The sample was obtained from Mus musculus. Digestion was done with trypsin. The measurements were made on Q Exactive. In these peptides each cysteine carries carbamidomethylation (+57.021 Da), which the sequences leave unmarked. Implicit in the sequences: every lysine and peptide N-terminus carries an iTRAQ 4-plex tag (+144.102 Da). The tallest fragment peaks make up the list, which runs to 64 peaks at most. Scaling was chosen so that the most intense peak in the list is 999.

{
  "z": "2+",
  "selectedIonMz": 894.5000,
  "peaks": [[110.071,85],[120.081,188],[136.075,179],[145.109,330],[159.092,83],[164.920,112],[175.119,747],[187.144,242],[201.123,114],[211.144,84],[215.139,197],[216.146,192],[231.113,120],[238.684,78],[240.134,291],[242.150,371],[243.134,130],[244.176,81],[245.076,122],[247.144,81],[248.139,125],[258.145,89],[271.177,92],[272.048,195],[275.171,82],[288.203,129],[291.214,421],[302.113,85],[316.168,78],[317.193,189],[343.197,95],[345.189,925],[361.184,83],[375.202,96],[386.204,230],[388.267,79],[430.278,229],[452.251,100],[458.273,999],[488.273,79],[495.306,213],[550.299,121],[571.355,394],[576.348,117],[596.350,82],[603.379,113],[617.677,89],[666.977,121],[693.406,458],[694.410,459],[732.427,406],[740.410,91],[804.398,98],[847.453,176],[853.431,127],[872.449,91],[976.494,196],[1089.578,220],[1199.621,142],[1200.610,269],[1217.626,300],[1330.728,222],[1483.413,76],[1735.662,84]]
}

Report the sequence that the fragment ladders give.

Charge 2+ and m/z 894.5000 put the neutral mass of the precursor at 1786.985 Da.

y ladder, starting at 19.018 for water plus a proton, read from the C-terminus:
y1 175.119: +156.101 = R
y2 288.203: +113.084 = L/I
y? 603.379: +315.176 = a gap, not read here
y? 732.427: +129.048 = E
y? 847.453: +115.026 = D
y? 976.494: +129.041 = E
y? 1089.578: +113.084 = L/I
y? 1217.626: +128.048 = Q
y? 1330.728: +113.102 = L/I
MH+ - last y ion: 457.26 = a gap, not read here

Start at 1.007 (a proton) and follow the b series from the N-terminus:
b1 216.146: +215.139 = A with the terminal +144.10
b2 345.189: +129.043 = E
b3 458.273: +113.084 = L/I
b4 571.355: +113.082 = L/I

That gives AELLQLEDE(315.176 Da)LR; these steps do not settle the rest. Mass does not tell L from I, so L stands for either.

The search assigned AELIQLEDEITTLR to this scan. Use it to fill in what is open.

Gap 315.176 -> ITT (315.179)
Total: 1786.980 Da calculated, 1786.985 Da from the precursor.

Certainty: near certain, 99%
Fragment ions: [(145.109, "intact tag"), (175.119, "y1+"), (187.144, "IT-CO internal"), (215.139, "IT internal"), (216.146, "b1+"), (242.150, "IQ internal"), (243.134, "EL internal"), (245.076, "ED internal"), (271.177, "y2-NH3+"), (288.203, "y2+"), (317.193, "a2+"), (345.189, "b2+"), (430.278, "a3+"), (458.273, "b3+"), (571.355, "b4+"), (603.379, "y5+"), (732.427, "y6+"), (847.453, "y7+"), (976.494, "y8+"), (1089.578, "y9+"), (1199.621, "y10-H2O+"), (1200.610, "y10-NH3+"), (1217.626, "y10+"), (1330.728, "y11+")]